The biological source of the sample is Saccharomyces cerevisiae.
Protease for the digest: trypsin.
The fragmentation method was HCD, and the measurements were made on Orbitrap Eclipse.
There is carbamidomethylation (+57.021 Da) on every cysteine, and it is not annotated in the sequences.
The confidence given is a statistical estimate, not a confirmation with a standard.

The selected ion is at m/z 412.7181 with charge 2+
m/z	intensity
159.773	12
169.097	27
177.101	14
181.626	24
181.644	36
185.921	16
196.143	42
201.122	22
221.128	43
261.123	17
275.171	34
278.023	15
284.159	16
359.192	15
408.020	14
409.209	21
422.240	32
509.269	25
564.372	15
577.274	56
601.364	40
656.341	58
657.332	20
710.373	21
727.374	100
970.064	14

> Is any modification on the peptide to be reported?
No modifications to list.

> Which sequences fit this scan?
- PAFSFGAK [99%]

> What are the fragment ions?
mz,ion
727.374,y(7)
656.341,y(6)
275.171,y(3)
422.240,y(4)
169.097,b(2)
509.269,y(5)
201.122,y(2)-NH3

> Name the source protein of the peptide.
Nucleoporin NSP1 (NSP1, P14907), residues 301 to 308.